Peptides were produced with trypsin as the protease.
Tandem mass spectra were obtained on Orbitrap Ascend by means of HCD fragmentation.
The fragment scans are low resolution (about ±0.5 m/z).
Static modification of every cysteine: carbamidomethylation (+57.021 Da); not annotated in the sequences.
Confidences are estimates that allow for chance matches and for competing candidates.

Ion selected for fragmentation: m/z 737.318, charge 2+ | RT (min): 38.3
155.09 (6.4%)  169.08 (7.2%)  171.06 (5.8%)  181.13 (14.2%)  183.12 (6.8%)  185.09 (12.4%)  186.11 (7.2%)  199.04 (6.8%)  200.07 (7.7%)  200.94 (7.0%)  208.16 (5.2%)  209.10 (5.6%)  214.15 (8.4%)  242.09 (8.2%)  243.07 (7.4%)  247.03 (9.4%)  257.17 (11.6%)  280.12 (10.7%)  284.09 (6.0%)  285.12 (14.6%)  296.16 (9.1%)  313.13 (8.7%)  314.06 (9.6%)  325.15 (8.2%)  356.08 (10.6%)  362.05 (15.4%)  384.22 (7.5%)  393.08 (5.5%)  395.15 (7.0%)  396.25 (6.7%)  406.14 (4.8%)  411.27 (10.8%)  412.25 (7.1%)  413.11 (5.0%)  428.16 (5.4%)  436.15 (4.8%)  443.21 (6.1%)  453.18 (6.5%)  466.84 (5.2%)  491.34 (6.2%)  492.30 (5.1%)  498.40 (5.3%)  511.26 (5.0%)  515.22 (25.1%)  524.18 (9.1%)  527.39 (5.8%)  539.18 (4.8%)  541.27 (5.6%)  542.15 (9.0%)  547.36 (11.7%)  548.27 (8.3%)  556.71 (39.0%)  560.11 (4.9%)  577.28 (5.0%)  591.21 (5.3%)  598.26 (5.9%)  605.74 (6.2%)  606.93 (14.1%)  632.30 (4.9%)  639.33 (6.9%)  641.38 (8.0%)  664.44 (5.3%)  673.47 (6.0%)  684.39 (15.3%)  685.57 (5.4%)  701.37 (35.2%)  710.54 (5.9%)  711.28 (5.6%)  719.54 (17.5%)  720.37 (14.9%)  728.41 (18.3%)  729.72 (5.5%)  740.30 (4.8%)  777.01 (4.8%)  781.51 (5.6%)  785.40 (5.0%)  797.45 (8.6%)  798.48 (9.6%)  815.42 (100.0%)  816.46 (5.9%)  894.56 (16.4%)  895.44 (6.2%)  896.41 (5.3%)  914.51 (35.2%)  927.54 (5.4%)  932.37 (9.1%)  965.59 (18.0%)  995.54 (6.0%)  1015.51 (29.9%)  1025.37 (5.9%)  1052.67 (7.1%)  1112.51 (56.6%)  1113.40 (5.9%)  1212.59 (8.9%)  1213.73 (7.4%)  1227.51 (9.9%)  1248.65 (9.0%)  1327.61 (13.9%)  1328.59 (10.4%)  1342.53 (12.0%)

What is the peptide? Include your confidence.
1) MDDPTVNWSNER(+10) - 0.99

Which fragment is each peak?
y6 = 815.42, y9 = 1112.51, y9++ = 556.71, y5 = 701.37, y7 = 914.51, y8 = 1015.51, y4 = 515.22, precursor-H2O++ = 728.41, b3 = 362.05, y1 = 185.09, y11 = 1342.53, y3-NH3 = 411.27, y10 = 1227.51, y2 = 314.06, b2 = 247.03, y2-H2O = 296.16, b5-H2O = 542.15, y9 iso1 = 1113.40, y6 iso1 = 816.46, y3 = 428.16, b5 = 560.11

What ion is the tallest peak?
m/z 815.42 corresponds to y6, i.e. the last 6 residues (NWSNER), charge 1+.

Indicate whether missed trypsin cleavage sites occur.
Zero missed sites.

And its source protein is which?
Eukaryotic peptide chain release factor GTP-binding subunit ERF3A (GSPT1, P15170), residues 222 to 233.

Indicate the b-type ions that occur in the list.
b2, b3 and b5.